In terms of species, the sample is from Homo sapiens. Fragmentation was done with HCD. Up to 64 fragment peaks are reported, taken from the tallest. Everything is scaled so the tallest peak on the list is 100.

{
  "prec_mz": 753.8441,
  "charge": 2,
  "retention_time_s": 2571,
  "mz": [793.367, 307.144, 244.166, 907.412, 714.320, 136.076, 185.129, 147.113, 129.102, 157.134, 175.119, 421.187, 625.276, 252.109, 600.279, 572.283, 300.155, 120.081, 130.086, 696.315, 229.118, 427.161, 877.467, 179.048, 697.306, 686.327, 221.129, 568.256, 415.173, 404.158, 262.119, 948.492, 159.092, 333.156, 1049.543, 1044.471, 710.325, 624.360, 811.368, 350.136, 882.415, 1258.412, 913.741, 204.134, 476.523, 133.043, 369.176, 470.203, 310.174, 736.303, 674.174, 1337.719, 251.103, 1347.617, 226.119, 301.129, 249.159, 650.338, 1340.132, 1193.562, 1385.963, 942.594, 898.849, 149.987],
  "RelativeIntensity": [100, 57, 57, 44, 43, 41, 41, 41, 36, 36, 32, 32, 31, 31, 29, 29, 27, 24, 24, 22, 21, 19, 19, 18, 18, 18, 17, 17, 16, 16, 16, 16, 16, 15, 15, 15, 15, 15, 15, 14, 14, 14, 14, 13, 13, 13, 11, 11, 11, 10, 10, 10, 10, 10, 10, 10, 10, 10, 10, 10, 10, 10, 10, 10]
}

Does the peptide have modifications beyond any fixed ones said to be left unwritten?
Yes. To be listed: carbamidomethylation on C12.

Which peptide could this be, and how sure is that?
ALDYHNPAGFNC[Carbamidomethyl]K
How sure: 99%
Other candidates: none

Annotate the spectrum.
120.081: imm. F
129.102: y1-H2O
130.086: y1-NH3
133.043: imm. C(cam)
136.076: imm. Y
147.113: y1
157.134: a2
185.129: b2
226.119: internal PAG
229.118: internal LD
252.109: internal HN
262.119: internal FN
300.155: b3
301.129: internal YH
307.144: y2
404.158: y3-NH3
415.173: internal YHN
421.187: y3
568.256: y4
572.283: a5
600.279: b5
625.276: y5
686.327: a6
696.315: y6
714.320: b6
793.367: y7
811.368: b7
882.415: b8
907.412: y8
1044.471: y9

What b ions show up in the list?
b2, b3, b5, b6, b7 and b8.

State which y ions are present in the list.
y1, y2, y3, y4, y5, y6, y7, y8 and y9.